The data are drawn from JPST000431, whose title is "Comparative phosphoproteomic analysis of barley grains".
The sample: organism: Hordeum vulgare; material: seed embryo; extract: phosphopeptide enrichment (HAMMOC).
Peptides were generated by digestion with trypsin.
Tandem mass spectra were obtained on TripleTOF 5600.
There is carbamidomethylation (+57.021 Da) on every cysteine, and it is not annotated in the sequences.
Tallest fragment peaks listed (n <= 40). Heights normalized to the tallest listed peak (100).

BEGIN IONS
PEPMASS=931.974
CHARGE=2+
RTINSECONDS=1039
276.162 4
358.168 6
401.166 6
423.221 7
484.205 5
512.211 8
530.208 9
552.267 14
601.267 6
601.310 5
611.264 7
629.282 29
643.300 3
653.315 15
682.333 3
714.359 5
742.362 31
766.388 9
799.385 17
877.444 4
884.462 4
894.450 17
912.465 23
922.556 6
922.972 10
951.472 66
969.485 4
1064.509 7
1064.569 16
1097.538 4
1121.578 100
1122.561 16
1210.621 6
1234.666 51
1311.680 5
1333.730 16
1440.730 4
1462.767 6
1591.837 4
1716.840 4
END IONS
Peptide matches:
1. N[+0.9840]GVEEVLGLGQLTEFEK (confident)
Modified residues: deamidation on N1
Elemental formula: C82H131N19O30
Backbone bonds with an ion: 13 of 16
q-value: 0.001
Order taken from the database: N1-V3, F15-E16
Peaks accounted for: 401.166: b4, 423.221: y3, 530.208: b5, 552.267: y4, 611.264: b6-H2O, 629.282: b6, 653.315: y5, 742.362: b7, 766.388: y6, 799.385: b8, 877.444: y7-NH3, 894.450: y7, 912.465: b9, 922.972: precursor-H2O++, 951.472: y8, 969.485: b10, 1064.569: y9, 1097.538: b11, 1121.578: y10, 1210.621: b12, 1234.666: y11, 1311.680: b13, 1333.730: y12, 1440.730: b14, 1462.767: y13, 1591.837: y14, 1716.840: b16